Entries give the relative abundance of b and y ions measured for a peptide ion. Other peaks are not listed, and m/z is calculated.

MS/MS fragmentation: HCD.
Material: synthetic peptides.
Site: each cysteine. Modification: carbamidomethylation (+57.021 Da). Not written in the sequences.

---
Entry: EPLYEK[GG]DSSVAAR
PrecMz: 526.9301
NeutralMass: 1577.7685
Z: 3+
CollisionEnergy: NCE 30
ms2:
  - [1076.533, 0.04, "y9"]
  - [947.490, 0.08, "y8"]
  - [725.370, 0.03, "y12(2+)"]
  - [705.353, 0.55, "y7"]
  - [676.844, 0.11, "y11(2+)"]
  - [620.302, 0.31, "y10(2+)"]
  - [590.326, 0.58, "y6"]
  - [538.770, 0.15, "y9(2+)"]
  - [503.294, 0.66, "y5"]
  - [474.249, 0.37, "y8(2+)"]
  - [416.262, 0.58, "y4"]
  - [317.193, 1.00, "y3"]
  - [295.666, 0.02, "y6(2+)"]
  - [246.156, 0.17, "y2"]
  - [227.103, 0.02, "b2"]
  - [208.634, 0.06, "y4(2+)"]
  - [175.119, 0.17, "y1"]
  - [159.100, 0.01, "y3(2+)"]

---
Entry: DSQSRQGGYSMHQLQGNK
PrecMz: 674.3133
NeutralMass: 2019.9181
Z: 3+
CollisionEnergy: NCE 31
ms2:
  - [1334.554, 0.10, "b12"]
  - [1197.495, 0.52, "b11"]
  - [1066.455, 0.30, "b10"]
  - [1042.510, 0.12, "y9"]
  - [955.478, 0.13, "y8"]
  - [937.914, 0.28, "b17(2+)"]
  - [909.937, 0.07, "y16(2+)"]
  - [880.892, 0.30, "b16(2+)"]
  - [852.381, 0.52, "b15(2+)"]
  - [845.908, 0.19, "y15(2+)"]
  - [824.437, 0.61, "y7"]
  - [816.359, 0.27, "b8"]
  - [802.392, 0.02, "y14(2+)"]
  - [788.352, 0.50, "b14(2+)"]
  - [759.338, 0.06, "b7"]
  - [731.810, 1.00, "b13(2+)"]
  - [724.341, 0.02, "y13(2+)"]
  - [702.317, 0.09, "b6"]
  - [687.378, 0.64, "y6"]
  - [667.781, 0.51, "b12(2+)"]
  - [660.312, 0.13, "y12(2+)"]
  - [631.801, 0.02, "y11(2+)"]
  - [603.290, 0.06, "y10(2+)"]
  - [574.258, 0.11, "b5"]
  - [559.320, 0.43, "y5"]
  - [533.731, 0.14, "b10(2+)"]
  - [521.759, 0.20, "y9(2+)"]
  - [490.215, 0.06, "b9(2+)"]
  - [478.243, 0.12, "y8(2+)"]
  - [446.236, 0.20, "y4"]
  - [418.157, 0.02, "b4"]
  - [412.722, 0.66, "y7(2+)"]
  - [408.683, 0.02, "b8(2+)"]
  - [318.177, 0.44, "y3"]
  - [261.156, 0.20, "y2"]
  - [203.066, 0.10, "b2"]
  - [147.113, 0.37, "y1"]

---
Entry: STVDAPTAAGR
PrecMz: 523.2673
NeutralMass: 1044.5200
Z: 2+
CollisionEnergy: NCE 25
ms2:
  - [857.448, 0.27, "y9"]
  - [758.379, 0.65, "y8"]
  - [643.352, 0.28, "y7"]
  - [572.315, 1.00, "y6"]
  - [479.751, 0.02, "y10(2+)"]
  - [474.219, 0.12, "b5"]
  - [429.227, 0.14, "y9(2+)"]
  - [403.182, 0.12, "b4"]
  - [374.215, 0.02, "y4"]
  - [322.180, 0.06, "y7(2+)"]
  - [303.178, 0.03, "y3"]
  - [288.155, 0.03, "b3"]
  - [286.661, 0.07, "y6(2+)"]
  - [232.140, 0.03, "y2"]
  - [189.087, 0.23, "b2"]

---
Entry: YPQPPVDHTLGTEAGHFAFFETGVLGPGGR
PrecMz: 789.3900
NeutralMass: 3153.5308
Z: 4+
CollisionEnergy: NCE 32
ms2:
  - [1506.722, 0.02, "b14"]
  - [1454.743, 0.08, "y14"]
  - [1307.674, 0.15, "y13"]
  - [1300.116, 0.04, "b24(2+)"]
  - [1286.633, 0.05, "y25(2+)"]
  - [1250.582, 0.09, "b23(2+)"]
  - [1236.637, 0.19, "y12"]
  - [1179.585, 0.02, "y23(2+)"]
  - [1171.547, 0.06, "b21(2+)"]
  - [1111.055, 0.03, "y22(2+)"]
  - [1107.026, 0.07, "b20(2+)"]
  - [1089.569, 0.21, "y11"]
  - [1060.532, 0.07, "y21(2+)"]
  - [1033.492, 0.17, "b19(2+)"]
  - [1003.990, 0.04, "y20(2+)"]
  - [975.479, 0.03, "y19(2+)"]
  - [942.500, 0.20, "y10"]
  - [934.442, 0.03, "b8"]
  - [924.955, 0.05, "y18(2+)"]
  - [923.782, 0.10, "b26(3+)"]
  - [922.793, 0.17, "y27(3+)"]
  - [890.442, 0.04, "y26(3+)"]
  - [860.434, 0.02, "y17(2+)"]
  - [850.905, 0.08, "b16(2+)"]
  - [834.057, 0.02, "b23(3+)"]
  - [813.458, 0.30, "y9"]
  - [797.383, 0.07, "b7"]
  - [796.404, 0.04, "y15(2+)"]
  - [782.376, 0.06, "b15(2+)"]
  - [781.367, 0.06, "b21(3+)"]
  - [738.353, 0.02, "b20(3+)"]
  - [718.346, 0.03, "b13(2+)"]
  - [712.410, 0.34, "y8"]
  - [707.357, 0.02, "y21(3+)"]
  - [689.330, 0.06, "b19(3+)"]
  - [655.389, 0.12, "y7"]
  - [640.308, 0.17, "b18(3+)"]
  - [616.972, 0.04, "y18(3+)"]
  - [616.629, 0.05, "b17(3+)"]
  - [603.301, 0.03, "b11(2+)"]
  - [567.606, 0.08, "b16(3+)"]
  - [556.320, 0.62, "y6"]
  - [518.248, 0.10, "b9(2+)"]
  - [467.725, 0.08, "b8(2+)"]
  - [443.236, 1.00, "y5"]
  - [389.182, 0.18, "b3"]
  - [386.215, 0.30, "y4"]
  - [289.162, 0.03, "y3"]
  - [278.664, 0.02, "y6(2+)"]
  - [261.123, 0.16, "b2"]
  - [222.122, 0.02, "y5(2+)"]
  - [193.611, 0.09, "y4(2+)"]
  - [175.119, 0.06, "y1"]